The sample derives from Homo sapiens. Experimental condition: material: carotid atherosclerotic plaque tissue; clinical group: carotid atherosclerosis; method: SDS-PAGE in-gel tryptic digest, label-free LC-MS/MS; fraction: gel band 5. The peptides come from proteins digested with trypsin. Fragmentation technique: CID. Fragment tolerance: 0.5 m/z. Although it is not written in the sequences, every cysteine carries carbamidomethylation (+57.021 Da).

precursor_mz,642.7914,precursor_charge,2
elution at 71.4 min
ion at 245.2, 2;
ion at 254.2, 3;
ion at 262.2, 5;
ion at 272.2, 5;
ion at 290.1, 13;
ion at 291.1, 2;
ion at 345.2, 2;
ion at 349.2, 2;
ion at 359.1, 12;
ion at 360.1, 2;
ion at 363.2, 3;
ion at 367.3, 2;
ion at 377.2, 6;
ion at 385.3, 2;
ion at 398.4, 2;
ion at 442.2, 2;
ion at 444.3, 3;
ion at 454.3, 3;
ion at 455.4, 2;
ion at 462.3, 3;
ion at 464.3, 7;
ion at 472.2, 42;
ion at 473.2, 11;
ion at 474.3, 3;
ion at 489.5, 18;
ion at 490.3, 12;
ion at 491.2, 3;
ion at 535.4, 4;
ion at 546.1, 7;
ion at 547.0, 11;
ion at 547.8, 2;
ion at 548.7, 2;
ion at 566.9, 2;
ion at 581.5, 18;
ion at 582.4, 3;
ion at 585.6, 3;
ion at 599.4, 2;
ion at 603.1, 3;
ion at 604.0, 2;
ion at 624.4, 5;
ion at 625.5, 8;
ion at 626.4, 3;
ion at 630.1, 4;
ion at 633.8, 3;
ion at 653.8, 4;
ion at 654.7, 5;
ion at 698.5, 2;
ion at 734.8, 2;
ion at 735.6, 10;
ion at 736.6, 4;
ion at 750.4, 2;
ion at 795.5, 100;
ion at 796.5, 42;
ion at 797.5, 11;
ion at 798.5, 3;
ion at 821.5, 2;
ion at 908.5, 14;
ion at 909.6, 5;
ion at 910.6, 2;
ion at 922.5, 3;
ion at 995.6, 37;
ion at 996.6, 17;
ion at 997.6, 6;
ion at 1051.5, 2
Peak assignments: no assignments
Best hit: none found